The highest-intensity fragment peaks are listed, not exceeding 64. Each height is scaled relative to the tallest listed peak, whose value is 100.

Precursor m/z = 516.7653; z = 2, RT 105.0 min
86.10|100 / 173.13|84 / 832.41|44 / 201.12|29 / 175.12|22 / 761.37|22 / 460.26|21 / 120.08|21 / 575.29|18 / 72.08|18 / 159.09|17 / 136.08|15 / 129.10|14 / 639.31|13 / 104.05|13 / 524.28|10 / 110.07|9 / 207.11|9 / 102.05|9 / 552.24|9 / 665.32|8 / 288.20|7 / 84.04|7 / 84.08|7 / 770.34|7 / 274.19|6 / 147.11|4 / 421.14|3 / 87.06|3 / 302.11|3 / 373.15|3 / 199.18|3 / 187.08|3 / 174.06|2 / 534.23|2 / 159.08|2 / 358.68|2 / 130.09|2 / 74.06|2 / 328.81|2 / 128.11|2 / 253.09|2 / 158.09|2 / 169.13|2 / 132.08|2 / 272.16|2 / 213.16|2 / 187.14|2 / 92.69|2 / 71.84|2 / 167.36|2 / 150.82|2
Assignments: y1 (175.12), y2 (274.19), y3 (460.26), y4 (575.29), y5 (761.37), y6 (832.41), b2 (201.12), b3 (272.16), y1-17 (158.09), a2 (173.13), int(WD) (302.11), int(AWD) (373.15), imm V (72.08), imm L/I (86.10), imm W (159.09)
Leading candidate: SLAWDWVR [firm]
Chemical formula: C49H69N13O12 | Mass error: -2.7 ppm | Bonds covered: 6 of 7 | Precursor neutral mass: 1031.516 Da | Order not shown by the fragments: S1-L2

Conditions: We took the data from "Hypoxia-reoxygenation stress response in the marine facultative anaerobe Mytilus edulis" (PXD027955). Origin (species): Mytilus edulis. Sample details: material: digestive gland mitochondria; extract: phosphoprotein enrichment; treatment: hypoxia-reoxygenation (10 min anoxia, 15 min reoxygenation). Digestion enzyme: trypsin. Spectra from Q Exactive.